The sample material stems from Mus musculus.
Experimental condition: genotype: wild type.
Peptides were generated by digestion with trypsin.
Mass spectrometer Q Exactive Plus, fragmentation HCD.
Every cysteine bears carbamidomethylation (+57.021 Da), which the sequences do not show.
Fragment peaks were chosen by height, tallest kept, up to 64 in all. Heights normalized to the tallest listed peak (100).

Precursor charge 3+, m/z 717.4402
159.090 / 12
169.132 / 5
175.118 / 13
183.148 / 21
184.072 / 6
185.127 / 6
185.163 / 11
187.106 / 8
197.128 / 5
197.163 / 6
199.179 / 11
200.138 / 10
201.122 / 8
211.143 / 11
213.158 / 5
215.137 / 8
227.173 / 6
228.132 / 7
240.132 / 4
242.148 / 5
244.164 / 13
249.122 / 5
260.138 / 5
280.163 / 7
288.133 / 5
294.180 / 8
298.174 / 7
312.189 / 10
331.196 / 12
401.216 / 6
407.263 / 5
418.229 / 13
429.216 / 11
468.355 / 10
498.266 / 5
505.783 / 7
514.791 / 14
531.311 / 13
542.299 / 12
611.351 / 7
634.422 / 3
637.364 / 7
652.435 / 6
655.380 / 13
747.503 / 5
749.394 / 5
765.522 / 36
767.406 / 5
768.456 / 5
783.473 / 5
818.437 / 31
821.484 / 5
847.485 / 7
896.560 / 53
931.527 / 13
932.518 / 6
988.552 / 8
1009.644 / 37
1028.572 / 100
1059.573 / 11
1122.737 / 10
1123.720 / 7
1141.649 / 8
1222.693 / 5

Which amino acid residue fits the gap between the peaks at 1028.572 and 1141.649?
The peaks are 113.077 apart, matching leucine or isoleucine (L/I) with residue mass 113.084.

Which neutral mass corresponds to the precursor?
2149.299 Da. Working: subtract the proton mass 1.00728 from the m/z, then multiply by 3.

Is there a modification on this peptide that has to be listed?
No reportable modification.

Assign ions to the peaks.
[(244.164, "y(2) +PK"), (331.196, "y(3) +S"), (418.229, "y(4) +S"), (531.311, "y(5) +L"), (818.437, "y(7) +TW"), (931.527, "y(8) +L"), (1028.572, "y(9) +P"), (514.791, "y(9)^2"), (1141.649, "y(10) +L"), (468.355, "b(4)"), (652.435, "b(6) +PS"), (765.522, "b(7) +L"), (896.560, "b(8) +M"), (1009.644, "b(9) +L"), (1122.737, "b(10) +L"), (505.783, "y(9)-H2O^2"), (169.132, "b(3)-H2O^2"), (634.422, "b(6)-H2O"), (747.503, "b(7)-H2O"), (183.148, "int LP-CO"), (197.128, "int LT-H2O"), (199.179, "int II-CO"), (201.122, "int SL"), (211.143, "int LP"), (215.137, "int LT"), (227.173, "int II"), (260.138, "int TW-CO"), (280.163, "int LPS-H2O"), (288.133, "int TW"), (294.180, "int PLT-H2O"), (298.174, "int LPS"), (312.189, "int PLT"), (401.216, "int LTW"), (429.216, "int PSLM"), (498.266, "int PLTW"), (542.299, "int PSLML"), (611.351, "int PLTWL"), (655.380, "int PSLMLL"), (159.090, "Imm-W")]

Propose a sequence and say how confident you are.
- KIILPSLMLLPLTWLSSPK (confidence 0.99)

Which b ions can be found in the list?
b4, b6, b7, b8, b9 and b10.

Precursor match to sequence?
The calculated m/z comes out at 717.4389, for an error of +1.8 ppm.